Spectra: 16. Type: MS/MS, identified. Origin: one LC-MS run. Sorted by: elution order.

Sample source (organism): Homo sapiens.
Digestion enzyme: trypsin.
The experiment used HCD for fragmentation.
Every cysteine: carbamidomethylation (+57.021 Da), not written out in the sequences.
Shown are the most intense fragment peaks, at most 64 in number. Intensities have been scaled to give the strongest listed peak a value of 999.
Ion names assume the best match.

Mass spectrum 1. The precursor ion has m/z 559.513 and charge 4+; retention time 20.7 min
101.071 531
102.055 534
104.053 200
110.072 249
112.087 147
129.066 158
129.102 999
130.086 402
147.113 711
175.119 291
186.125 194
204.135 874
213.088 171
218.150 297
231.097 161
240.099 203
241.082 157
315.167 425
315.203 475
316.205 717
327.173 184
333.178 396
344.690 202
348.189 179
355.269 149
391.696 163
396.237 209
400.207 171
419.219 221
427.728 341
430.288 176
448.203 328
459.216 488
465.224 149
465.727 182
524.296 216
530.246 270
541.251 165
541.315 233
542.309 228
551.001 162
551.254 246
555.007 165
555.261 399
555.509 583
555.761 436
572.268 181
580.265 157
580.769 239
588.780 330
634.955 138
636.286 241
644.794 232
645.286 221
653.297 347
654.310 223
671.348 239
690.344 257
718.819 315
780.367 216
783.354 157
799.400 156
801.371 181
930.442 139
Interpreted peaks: y1-18 = 129.10, y2 = 204.14, y1 = 147.11, prec-17^4 13C = 555.51, Imm-E = 102.06, Imm-Q = 101.07, prec-17^4 13C2 = 555.76, y3-18 = 315.17, y1-17 = 130.09, prec-17^4 = 555.26, y3 = 333.18, y11^2 = 653.30, y10^2 = 588.78, y4 = 448.20, y12^2 = 718.82, b8^2 = 530.25, y6 = 690.34, b10-18^2 = 636.29, b5 = 671.35, b9^2 = 580.77, y11-17^2 = 644.79, b4 = 542.31, b5-17 = 654.31, b10^2 = 645.29, b4-18 = 524.30, b3-17 = 396.24, Imm-M = 104.05, y2-18 = 186.13, b5-18^2 = 327.17, b7^2 = 465.73, b9-17^2 = 572.27, y7-17 = 801.37, b6^2 = 400.21, int(ET-18) = 213.09, prec-18^4 = 555.01, b6-17^2 = 391.70, int(ET) = 231.10, y10-17^2 = 580.27, b6 = 799.40, y8-17^2 = 465.22, Imm-R-17 = 112.09, b7 = 930.44, b15^3 = 634.96
Possible sequences: {"RKQEEQMETEQQNKDEGK": 0.99}
Chemical formula: C88H147N29O37S

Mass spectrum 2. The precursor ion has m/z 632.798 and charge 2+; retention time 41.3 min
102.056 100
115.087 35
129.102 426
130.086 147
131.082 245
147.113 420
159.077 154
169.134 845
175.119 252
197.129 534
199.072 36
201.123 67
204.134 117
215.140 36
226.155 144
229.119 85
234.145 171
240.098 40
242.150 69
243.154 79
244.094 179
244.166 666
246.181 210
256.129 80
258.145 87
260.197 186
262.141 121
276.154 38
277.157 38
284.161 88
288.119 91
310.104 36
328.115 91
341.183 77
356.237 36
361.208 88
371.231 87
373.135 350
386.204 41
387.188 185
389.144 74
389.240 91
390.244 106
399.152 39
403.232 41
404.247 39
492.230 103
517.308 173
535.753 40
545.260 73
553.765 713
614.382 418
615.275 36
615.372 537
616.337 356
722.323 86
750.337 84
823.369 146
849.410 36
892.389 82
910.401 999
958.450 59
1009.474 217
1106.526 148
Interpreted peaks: y8 = 910.40, y10^2 = 553.77, y1-18 = 129.10, y1 = 147.11, a2 = 131.08, y9 = 1009.47, b2 = 159.08, y10 = 1106.53, y1-17 = 130.09, y7 = 823.37, y2 = 262.14, y4 = 492.23, Imm-E = 102.06, int(PVS) = 284.16, y6 = 722.32, y8-18 = 892.39, b3 = 256.13
Possible sequences: {"SAPVSTTETEDK": 0.99}
Chemical formula: C51H85N13O24

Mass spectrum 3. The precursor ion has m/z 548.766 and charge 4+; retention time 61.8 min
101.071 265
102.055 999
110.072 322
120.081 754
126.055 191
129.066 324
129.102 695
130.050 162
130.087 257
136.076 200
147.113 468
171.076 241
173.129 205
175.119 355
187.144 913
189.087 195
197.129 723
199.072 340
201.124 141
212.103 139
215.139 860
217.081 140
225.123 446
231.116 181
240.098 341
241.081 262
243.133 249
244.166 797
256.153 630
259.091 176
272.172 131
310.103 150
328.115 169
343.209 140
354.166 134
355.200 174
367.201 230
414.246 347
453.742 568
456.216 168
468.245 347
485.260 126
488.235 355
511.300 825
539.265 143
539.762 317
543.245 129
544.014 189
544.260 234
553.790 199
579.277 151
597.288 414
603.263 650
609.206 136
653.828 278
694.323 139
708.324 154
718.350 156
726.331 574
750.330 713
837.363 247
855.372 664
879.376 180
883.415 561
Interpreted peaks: Imm-E = 102.06, y5 = 511.30, b10-17^2 = 603.26, y5^2 = 256.15, y1 = 175.12, y4 = 414.25, b2-17 = 240.10, Imm-H = 110.07, y13^2 = 653.83, a1 = 101.07, prec-17^4 = 544.26, y11^2 = 553.79, prec-18^4 = 544.01, y14^2 = 718.35, y3 = 343.21, y2 = 272.17, y10^2 = 485.26
Possible sequences: {"QQQEELEAEHGTGDKPAAPR via the M+1 peak": 0.90}
Chemical formula: C90H143N29O35

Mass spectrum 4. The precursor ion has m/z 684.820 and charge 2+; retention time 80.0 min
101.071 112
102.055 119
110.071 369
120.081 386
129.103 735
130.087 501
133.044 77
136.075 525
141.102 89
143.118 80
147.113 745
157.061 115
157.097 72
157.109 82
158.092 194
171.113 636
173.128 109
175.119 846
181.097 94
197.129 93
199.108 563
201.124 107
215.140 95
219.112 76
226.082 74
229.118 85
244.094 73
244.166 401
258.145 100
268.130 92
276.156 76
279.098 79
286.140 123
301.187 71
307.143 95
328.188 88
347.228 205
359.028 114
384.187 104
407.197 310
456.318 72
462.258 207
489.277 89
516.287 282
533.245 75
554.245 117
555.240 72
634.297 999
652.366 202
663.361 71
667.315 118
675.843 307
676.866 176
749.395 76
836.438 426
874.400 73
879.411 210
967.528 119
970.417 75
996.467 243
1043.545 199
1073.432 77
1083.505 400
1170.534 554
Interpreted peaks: y12^2 = 634.30, y1 = 147.11, y1-18 = 129.10, a2 = 171.11, b2 = 199.11, y11 = 1170.53, y1-17 = 130.09, y8 = 836.44, y10 = 1083.51, y9 = 996.47, y4 = 462.26, y3 = 347.23, b3 = 286.14, int(SL-28) = 173.13, int(SL) = 201.12, a3 = 258.15, b2-18 = 181.10, b3-18 = 268.13, int(LD) = 229.12, Imm-C(cam) = 133.04, y10-18^2 = 533.25
Possible sequences: {"TPSSCSSSLDSIK": 0.99}
Chemical formula: C54H93N15O24S

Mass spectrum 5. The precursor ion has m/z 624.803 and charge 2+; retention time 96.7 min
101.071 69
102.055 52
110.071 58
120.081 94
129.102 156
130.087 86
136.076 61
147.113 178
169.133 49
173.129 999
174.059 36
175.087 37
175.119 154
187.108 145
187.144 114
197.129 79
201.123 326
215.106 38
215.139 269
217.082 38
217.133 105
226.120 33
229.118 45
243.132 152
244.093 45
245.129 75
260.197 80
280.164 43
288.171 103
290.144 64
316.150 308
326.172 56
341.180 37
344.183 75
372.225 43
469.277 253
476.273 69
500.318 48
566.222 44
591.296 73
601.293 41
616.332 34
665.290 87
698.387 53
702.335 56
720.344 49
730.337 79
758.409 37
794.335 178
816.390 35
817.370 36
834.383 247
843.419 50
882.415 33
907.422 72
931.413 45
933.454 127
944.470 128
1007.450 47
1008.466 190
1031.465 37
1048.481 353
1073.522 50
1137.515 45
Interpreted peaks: a2 = 173.13, y9 = 1048.48, b2 = 201.12, b3 = 316.15, int(EL-28) = 215.14, y7 = 834.38, y1 = 147.11, y1-18 = 129.10, int(EL) = 243.13, y8 = 933.45, y1-17 = 130.09, y2 = 260.20, y5 = 591.30, y4 = 476.27, y6-18 = 702.34, Imm-E = 102.06, y6 = 720.34, int(NQ[Deamidated]) = 244.09, int(LD) = 229.12, int(SE) = 217.08
Possible sequences: {"SLDVNQ[Deamidated]DSELK": 0.90, "SLDVN[Deamidated]QDSELK": 0.10}
Too few site-determining ions to place the modification firmly.
Chemical formula: C51H85N13O23

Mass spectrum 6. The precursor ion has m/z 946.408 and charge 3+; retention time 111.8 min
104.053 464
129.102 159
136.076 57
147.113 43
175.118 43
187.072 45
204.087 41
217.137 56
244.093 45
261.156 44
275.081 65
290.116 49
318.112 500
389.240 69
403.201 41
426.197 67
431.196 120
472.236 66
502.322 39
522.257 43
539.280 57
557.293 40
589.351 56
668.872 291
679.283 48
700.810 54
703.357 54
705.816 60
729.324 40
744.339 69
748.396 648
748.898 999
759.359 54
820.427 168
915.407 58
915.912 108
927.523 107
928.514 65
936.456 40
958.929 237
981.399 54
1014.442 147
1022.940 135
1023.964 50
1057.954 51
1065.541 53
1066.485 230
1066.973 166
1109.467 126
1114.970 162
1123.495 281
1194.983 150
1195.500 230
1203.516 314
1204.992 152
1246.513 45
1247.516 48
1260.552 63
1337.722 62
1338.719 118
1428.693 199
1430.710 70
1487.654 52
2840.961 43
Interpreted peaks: b3 = 318.11, Imm-M = 104.05, y22^2 = 1203.52, y21^2 = 1123.50, y18^2 = 958.93, y20^2 = 1066.49, y21-17^2 = 1114.97, y1-18 = 129.10, y22-17^2 = 1194.98, y19-17^2 = 1014.44, y19^2 = 1022.94, y11 = 1109.47, b4 = 431.20, y17^2 13C = 915.91, y14^2 = 744.34, int(CN) = 275.08, y17^2 = 915.41, y10 = 981.40, y14 = 1487.65, y20-17^2 = 1057.95, a3 = 290.12, y13-17^2 = 679.28, y12 13C = 1247.52, y12 = 1246.51, b2 = 187.07, y2 = 261.16, y1 = 147.11, a4 = 403.20
Possible sequences: {"ADMLCNSQSNDILQHQGSNCGGTSNK via the M+1 peak": 0.90}
Chemical formula: C109H178N38O45S3

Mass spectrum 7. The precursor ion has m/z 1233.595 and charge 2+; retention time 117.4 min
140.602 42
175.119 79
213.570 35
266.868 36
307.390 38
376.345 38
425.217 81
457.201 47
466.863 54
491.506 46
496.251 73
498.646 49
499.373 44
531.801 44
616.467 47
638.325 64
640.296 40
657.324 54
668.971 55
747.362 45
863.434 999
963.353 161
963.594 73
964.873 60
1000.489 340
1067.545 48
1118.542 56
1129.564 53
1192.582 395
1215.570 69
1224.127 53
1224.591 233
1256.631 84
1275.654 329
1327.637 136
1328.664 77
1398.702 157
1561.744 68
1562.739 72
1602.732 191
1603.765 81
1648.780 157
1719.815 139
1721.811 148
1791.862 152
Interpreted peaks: y8 = 863.43, y9 = 1000.49, prec-17^2 = 1224.59, b16 = 1602.73, y13 = 1398.70, y15 = 1648.78, y16 = 1719.82, y12 = 1327.64, y11 = 1256.63, y3 = 425.22, y1 = 175.12, y4 = 496.25, y14 13C = 1562.74, y14 = 1561.74, y6 = 638.33, y22^2 = 1118.54, b7-18 = 657.32, b5-18 = 457.20
Possible sequences: {"TQSSASLAASYAAQQHPQAAASYR via the M+1 peak": 0.90}
Chemical formula: C104H161N33O37

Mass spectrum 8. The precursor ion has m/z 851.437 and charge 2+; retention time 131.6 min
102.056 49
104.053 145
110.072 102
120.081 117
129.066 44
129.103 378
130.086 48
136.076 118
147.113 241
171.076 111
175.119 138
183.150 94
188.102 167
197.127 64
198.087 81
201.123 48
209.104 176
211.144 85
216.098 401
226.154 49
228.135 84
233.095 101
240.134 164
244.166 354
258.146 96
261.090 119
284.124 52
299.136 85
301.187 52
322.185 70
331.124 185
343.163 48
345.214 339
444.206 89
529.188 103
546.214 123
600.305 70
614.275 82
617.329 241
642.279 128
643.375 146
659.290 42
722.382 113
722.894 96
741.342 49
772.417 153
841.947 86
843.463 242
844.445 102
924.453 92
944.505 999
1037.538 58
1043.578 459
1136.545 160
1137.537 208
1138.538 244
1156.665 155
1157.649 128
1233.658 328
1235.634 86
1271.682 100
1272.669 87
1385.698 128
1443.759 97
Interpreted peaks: y9 = 944.51, y10 = 1043.58, b2 = 216.10, y1-18 = 129.10, y2 = 244.17, y3 = 345.21, y8 = 843.46, y1 = 147.11, int(TND) = 331.12, a2 = 188.10, y11 = 1156.67, y7 = 772.42, y6 = 643.38, b6-17 = 642.28, b5 = 546.21, b5-17 = 529.19, y12 = 1271.68, b3-18 = 299.14, int(QV) = 228.14, b2-18 = 198.09, y2-18 = 226.15, b7-17 = 741.34, Imm-E = 102.06, y1-17 = 130.09, int(NDL) = 343.16, int(VT) = 201.12, b6 = 659.29
Possible sequences: {"NTTNDLVTAEAQVTPK": 0.99}
Chemical formula: C71H120N20O28

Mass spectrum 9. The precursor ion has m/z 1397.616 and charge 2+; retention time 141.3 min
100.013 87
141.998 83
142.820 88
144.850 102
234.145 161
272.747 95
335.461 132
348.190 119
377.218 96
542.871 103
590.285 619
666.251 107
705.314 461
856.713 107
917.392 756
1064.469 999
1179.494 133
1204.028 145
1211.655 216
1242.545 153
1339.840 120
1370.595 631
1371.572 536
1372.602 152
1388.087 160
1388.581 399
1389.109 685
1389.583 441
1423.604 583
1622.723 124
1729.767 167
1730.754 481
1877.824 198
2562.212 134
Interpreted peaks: y9 = 1064.47, y8 = 917.39, b14 = 1370.60, y5 = 590.29, y12 = 1423.60, y6 = 705.31, prec-17^2 = 1388.58, b17 = 1729.77, y2 = 234.15, prec-18^2 = 1388.09, b13 = 1242.55, y10 = 1179.49, y14 = 1622.72, y3 = 348.19
Possible sequences: {"MGQAGSTISNSHAQPFDFPDDNQNSK via the M+1 peak": 0.90}
Chemical formula: C116H173N35O44S

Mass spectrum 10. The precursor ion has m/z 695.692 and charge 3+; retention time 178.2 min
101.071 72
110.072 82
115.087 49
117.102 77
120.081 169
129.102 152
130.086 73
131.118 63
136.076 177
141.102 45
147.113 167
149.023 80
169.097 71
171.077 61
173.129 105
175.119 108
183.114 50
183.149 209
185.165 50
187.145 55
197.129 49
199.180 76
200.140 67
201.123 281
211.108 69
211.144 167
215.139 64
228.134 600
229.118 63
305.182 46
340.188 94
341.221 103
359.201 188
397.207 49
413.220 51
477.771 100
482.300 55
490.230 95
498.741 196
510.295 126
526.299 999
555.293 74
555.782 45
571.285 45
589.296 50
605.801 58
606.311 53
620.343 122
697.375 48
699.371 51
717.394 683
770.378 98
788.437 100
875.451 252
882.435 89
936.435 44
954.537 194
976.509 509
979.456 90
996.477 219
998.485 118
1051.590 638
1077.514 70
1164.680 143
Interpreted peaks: y7 = 717.39, y10 = 976.51, y2-17 = 201.12, b10 = 996.48, a2 = 183.15, y7^2 = 359.20, Imm-F = 120.08, y1 = 147.11, b2 = 211.14, y1-18 = 129.10, b5 = 510.30, y6 = 620.34, y8 = 788.44, b3 = 340.19, b10-17 = 979.46, b9 = 882.44, y1-17 = 130.09, y2-18 = 200.14, a5 = 482.30, int(APPF) = 413.22, b4 = 397.21, y3 = 305.18, int(PPFASA) = 571.29
Possible sequences: {"PLEGLSNGNNITSAPPFASAK": 0.99}
Chemical formula: C91H145N25O31

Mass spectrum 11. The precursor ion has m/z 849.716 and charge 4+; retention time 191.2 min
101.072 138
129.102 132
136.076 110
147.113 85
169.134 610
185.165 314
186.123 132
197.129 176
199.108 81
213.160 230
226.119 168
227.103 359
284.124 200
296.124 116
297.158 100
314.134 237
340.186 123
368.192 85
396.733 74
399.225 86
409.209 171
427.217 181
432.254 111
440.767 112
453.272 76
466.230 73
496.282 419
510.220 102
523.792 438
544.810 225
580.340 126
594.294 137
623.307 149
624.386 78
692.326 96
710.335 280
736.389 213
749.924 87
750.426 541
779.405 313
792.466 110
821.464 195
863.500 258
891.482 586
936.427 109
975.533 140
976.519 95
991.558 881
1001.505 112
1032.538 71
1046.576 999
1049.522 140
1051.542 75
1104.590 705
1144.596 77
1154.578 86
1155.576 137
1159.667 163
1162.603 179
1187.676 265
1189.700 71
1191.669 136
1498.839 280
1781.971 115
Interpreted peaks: y10 = 1046.58, b10 = 991.56, y21^2 = 1104.59, int(PV-28) = 169.13, y17^2 = 891.48, y7 = 750.43, y10^2 = 523.79, b10^2 = 496.28, int(PE) = 227.10, a2 = 185.17, y14 = 1498.84, b12 = 1187.68, b9 = 863.50, int(PES) = 314.13, b2 = 213.16, b11^2 = 544.81, int(PGE) = 284.12, y8 = 821.46, int(PESL) = 427.22, int(PV) = 197.13, int(QP) = 226.12, y11 = 1159.67, int(PGEPEI) = 623.31, Imm-Q = 101.07, int(PEPAAQ) = 594.29, y1-18 = 129.10, int(GK) = 186.12, int(PEI) = 340.19, int(PES-18) = 296.12, y17 = 1781.97, b9^2 = 432.25, b8 = 792.47, int(PGEPE) = 510.22, int(AQP) = 297.16, y14^2 = 749.92, y1 = 147.11, int(PAAQ) = 368.19, int(PE-28) = 199.11, int(PEIL) = 453.27, b8^2 = 396.73, int(PEPAA) = 466.23
Possible sequences: {"VLGKPEPAAQPVPESLPGEPEILPQAPANAHLK via the M+1 peak": 0.90}
Chemical formula: C154H248N40O46

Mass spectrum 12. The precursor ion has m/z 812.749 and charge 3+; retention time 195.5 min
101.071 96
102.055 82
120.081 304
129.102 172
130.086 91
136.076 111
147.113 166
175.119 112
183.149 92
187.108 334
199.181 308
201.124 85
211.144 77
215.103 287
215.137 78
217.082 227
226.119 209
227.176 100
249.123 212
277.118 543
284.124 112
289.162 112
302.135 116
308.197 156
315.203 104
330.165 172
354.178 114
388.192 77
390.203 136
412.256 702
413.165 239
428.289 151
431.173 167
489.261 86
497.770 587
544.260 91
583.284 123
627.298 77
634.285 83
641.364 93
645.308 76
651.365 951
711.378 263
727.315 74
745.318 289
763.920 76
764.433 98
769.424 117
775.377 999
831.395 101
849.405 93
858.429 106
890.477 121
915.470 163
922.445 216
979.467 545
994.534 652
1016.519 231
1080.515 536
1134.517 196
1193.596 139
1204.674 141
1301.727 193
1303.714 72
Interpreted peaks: y12^2 = 651.37, y4 = 412.26, y9 = 994.53, y9^2 = 497.77, b2 = 277.12, Imm-F = 120.08, a2 = 249.12, b10 = 1134.52, y12 = 1301.73, y1-18 = 129.10, y1 = 147.11, int(PPL) = 308.20, y11 = 1204.67, b3 = 390.20, int(PQQTQ) = 583.28, y7 = 769.42, int(PQQ) = 354.18, y3 = 315.20, Imm-Q = 101.07, y6 = 641.36, y1-17 = 130.09, y9-17^2 = 489.26, y2-17 = 201.12, Imm-E = 102.06
Possible sequences: {"FELPMGTTEQPPLPQQTQPPAK via the M+1 peak": 0.90}
Chemical formula: C109H171N27O34S

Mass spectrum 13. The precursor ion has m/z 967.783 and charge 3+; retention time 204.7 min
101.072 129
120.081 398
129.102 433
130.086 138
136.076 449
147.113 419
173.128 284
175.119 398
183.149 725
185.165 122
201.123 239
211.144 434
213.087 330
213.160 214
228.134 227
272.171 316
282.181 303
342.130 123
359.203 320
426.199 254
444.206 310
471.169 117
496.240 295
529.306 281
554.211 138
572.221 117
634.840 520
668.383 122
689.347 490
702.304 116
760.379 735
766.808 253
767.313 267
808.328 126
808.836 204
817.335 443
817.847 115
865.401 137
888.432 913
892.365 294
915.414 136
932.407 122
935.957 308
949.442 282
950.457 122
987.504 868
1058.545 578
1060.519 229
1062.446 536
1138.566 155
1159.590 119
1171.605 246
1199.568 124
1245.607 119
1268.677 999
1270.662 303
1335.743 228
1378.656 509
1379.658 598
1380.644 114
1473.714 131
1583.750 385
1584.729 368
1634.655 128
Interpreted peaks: y12 = 1268.68, y8 = 888.43, y9 = 987.50, y7 = 760.38, a2 = 183.15, y10 = 1058.55, b8 = 1062.45, y12^2 = 634.84, y6 = 689.35, Imm-Y = 136.08, b13^2 = 817.34, b2 = 211.14, y1 = 175.12, int(PD) = 213.09, y3 = 359.20, y2 = 272.17, int(PLA) = 282.18, int(LS-28) = 173.13, y5 = 529.31, b12^2 13C = 767.31, b12^2 = 766.81, y11 = 1171.61, int(LS) = 201.12, y4-17^2 = 228.13, b13-18^2 13C = 808.84, b7 = 915.41, Imm-Q = 101.07, b13-18^2 = 808.33, int(PDE) = 342.13, int(PDEE) = 471.17, int(PDEET) = 572.22, b11^2 = 702.30
Possible sequences: {"PLLCHYMM[Oxidation]PDEETPLAVQACGLSPR": 0.85, "PLLCHYM[Oxidation]MPDEETPLAVQACGLSPR": 0.15}
Too few site-determining ions to place the modification firmly.
Chemical formula: C124H197N33O39S4

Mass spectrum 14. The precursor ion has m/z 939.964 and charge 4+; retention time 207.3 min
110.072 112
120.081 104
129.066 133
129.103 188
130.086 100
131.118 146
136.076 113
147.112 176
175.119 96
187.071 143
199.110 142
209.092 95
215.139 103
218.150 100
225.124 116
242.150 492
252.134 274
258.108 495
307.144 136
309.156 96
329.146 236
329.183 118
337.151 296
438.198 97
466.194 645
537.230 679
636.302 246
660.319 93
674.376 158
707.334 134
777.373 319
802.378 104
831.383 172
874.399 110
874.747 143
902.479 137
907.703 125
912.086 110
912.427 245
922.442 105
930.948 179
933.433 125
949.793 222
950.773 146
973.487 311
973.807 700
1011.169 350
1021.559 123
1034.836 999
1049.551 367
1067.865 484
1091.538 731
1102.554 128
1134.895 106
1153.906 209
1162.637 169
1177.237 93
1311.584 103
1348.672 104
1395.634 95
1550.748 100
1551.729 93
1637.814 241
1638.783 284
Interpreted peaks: y28^3 = 1034.84, y30^3 = 1091.54, b6-18 = 537.23, b5-18 = 466.19, int(AGE) = 258.11, int(AVA) = 242.15, y29^3 = 1067.87, y27^3 = 1011.17, y13^2 = 777.37, y26^3 = 973.49, b4-18 = 337.15, b7-18 = 636.30, y24^3 13C = 912.43, int(AGEA) = 329.15, y25^3 = 949.79, y1-18 = 129.10, y1 = 147.11, y22^3 = 831.38, int(GE) = 187.07, a2 = 199.11, y2 = 307.14, b8-18 = 707.33, int(AG) = 129.07, y23^3 = 874.40, y24^3 = 912.09, y21^3 = 802.38, y1-17 = 130.09, b2-18 = 209.09, y33^3 = 1177.24
Possible sequences: {"EPAGEAVALALLESPRPEGGEEPPRPSPEETQQCK via the M+1 peak": 0.90}
Chemical formula: C159H255N45O58S

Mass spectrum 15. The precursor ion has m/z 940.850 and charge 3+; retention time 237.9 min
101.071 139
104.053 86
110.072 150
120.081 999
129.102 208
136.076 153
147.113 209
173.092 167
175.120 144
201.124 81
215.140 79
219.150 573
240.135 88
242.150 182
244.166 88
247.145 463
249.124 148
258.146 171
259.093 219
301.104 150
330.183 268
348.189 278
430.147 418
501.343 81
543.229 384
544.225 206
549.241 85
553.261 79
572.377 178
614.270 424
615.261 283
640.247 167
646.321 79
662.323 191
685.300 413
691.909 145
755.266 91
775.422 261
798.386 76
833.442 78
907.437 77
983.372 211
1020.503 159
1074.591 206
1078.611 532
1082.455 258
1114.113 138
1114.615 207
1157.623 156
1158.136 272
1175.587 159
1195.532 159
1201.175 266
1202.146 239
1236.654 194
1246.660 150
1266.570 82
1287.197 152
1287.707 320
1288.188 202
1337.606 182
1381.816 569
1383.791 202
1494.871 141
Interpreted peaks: Imm-F = 120.08, a2 = 219.15, y13 = 1381.82, y20^2 = 1078.61, b2 = 247.15, y25^2 13C = 1287.71, b3 = 348.19, b3-18 = 330.18, y23^2 = 1201.18, y1 = 147.11, y1-18 = 129.10, y21^2 13C = 1114.62, y24^2 = 1236.65, int(PAENHI) = 662.32, int(LQ) = 242.15, y5 = 572.38, y2-17 = 258.15, int(TA) = 173.09, b12-17 = 1195.53, y22^2 = 1157.62, y25^2 = 1287.20, Imm-H = 110.07, int(FT) = 249.12, y14 = 1494.87, Imm-Q = 101.07, y21^2 = 1114.11, int(APA) = 240.14, int(PAENH) = 549.24, y4 = 501.34, int(SI) = 201.12, b7-18 = 646.32
Possible sequences: {"VFTASSAPAENHILPGQSIDLVALLQK via the M+1 peak": 0.90}
Chemical formula: C127H207N33O39

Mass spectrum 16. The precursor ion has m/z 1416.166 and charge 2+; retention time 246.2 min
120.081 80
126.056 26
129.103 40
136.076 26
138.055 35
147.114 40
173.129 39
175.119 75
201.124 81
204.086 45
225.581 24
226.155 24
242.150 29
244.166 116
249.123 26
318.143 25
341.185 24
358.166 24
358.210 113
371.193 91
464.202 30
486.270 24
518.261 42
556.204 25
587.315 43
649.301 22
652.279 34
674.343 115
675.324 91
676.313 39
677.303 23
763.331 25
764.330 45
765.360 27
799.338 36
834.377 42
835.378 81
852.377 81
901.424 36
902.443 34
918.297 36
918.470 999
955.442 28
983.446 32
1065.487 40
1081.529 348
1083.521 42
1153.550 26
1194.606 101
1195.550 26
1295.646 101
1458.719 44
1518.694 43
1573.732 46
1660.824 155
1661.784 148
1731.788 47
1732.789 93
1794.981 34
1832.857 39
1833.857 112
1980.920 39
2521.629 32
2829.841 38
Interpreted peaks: y8 = 918.47, y9 = 1081.53, y2 = 244.17, y6 = 674.34, y3 = 358.21, y11 = 1295.65, y10 = 1194.61, b16-18 = 1732.79, b4-18 = 371.19, b2 = 201.12, b8-17 = 835.38, b8 = 852.38, Imm-F = 120.08, y15 = 1731.79, y13 = 1573.73, b7-17 = 764.33, y12 = 1458.72, y5 = 587.32, b8-18 = 834.38, b5-18 = 518.26, y1-18 = 129.10, y1 = 147.11, y16 = 1832.86, a2 = 173.13, y8-17 = 901.42, int(TF) = 249.12, Imm-Y = 136.08, b11-18 = 1153.55, b7-18 = 763.33, y4 = 486.27, y2-18 = 226.16, y3-17 = 341.19, b6-18 = 649.30
Possible sequences: {"SLSTFMNAFTASDYTLYPFSTQNPK": 0.99}
Chemical formula: C129H187N29O41S